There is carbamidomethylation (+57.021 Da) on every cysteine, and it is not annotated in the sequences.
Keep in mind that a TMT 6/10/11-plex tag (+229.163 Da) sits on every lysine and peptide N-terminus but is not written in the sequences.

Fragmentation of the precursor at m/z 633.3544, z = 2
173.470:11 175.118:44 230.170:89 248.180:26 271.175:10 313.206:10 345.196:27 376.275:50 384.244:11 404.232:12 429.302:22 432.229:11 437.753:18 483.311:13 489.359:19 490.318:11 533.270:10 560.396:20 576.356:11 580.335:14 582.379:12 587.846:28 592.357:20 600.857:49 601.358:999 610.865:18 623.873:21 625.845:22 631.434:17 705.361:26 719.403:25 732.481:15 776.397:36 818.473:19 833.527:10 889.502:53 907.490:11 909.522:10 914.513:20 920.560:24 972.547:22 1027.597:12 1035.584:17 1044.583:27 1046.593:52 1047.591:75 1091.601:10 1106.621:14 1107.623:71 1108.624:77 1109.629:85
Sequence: M[Oxidation]AVVSSSALR, probability 0.90
Modifications: oxidation on M1; Molecular formula: C50[13C]4H97N14[15N]O17S; Precursor mass error: -5.5 ppm; Matched intensity: 57%; Backbone bonds with an ion: 5 of 9; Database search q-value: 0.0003; Protein's organism: Chaetomium thermophilum; Precursor neutral mass: 1264.694 Da; Residues whose order the peaks leave open: V4-S7, A8-L9
Matched peaks: 175.12: y1, 230.17: whole tag, 271.18: y2-NH3, 384.24: b2-CH4SO, 483.31: b3-CH4SO, 582.38: b4-CH4SO, 601.36: precursor-CH4SO^2, 719.40: y7, 818.47: y8, 889.50: y9, 907.49: b7, 914.51: b8-CH4SO, 1027.60: b9-CH4SO, 1091.60: b9
Probable second peptide in the scan: DSTTAALK, 2+, precursor 632.88. Ions: 376.28: y1, 432.23: b2, 489.36: y2, 560.40: y3, 631.43: y4, 705.36: b5, 732.48: y5, 776.40: b6, 833.53: y6, 920.56: y7

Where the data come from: The sample analysed here came from Thermochaetoides thermophila. Experimental condition: strain: CGMCC 3.17990; material: mycelium; medium: CCM medium; time: 3 days growth; temperature: 30, 50 and 55 °C mixed in one TMT set; fraction: 18. The protease used was trypsin. The peptide ions were fragmented by HCD; the mass spectrometer was Q Exactive Plus.